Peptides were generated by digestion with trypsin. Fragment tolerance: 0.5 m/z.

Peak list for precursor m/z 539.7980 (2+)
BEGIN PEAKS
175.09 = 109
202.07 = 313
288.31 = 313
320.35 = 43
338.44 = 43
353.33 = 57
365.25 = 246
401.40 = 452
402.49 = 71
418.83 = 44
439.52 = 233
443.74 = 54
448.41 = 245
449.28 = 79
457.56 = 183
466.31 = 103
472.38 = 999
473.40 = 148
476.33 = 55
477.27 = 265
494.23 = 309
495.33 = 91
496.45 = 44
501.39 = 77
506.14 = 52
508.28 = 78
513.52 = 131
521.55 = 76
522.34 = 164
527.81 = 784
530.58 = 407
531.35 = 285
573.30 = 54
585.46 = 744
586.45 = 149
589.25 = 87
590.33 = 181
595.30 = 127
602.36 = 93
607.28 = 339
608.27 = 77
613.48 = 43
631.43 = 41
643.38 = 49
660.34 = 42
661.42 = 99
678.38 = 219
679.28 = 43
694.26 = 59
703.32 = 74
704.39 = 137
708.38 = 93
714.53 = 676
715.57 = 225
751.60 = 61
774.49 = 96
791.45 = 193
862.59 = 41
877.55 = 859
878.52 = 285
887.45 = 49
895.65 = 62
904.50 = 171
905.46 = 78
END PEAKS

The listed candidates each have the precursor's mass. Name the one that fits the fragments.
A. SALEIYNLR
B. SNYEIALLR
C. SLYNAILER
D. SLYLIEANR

Option B: SNYEIALLR. b and y ions matched to peaks: 8 for A, 16 for B, 7 for C and 9 for D.

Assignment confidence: 99%
Annotated peaks: 472.38 -> y4, 877.55 -> y7, 585.46 -> y5, 714.53 -> y6, 401.40 -> y3, 530.58 -> prec-H2O++, 607.28 -> b5, 288.31 -> y2, 202.07 -> b2, 494.23 -> b4, 878.52 -> y7 13C, 477.27 -> b4-NH3, 365.25 -> b3, 439.52 -> y7++, 715.57 -> y6 13C, 678.38 -> b6, 791.45 -> b7, 590.33 -> b5-NH3, 904.50 -> b8, 586.45 -> y5 13C, 473.40 -> y4 13C, 175.09 -> y1, 661.42 -> b6-NH3, 774.49 -> b7-NH3, 495.33 -> b4 13C, 589.25 -> b5-H2O, 905.46 -> b8 13C, 608.27 -> b5 13C, 402.49 -> y3 13C, 476.33 -> b4-H2O, 887.45 -> b8-NH3, 679.28 -> b6 13C, 660.34 -> b6-H2O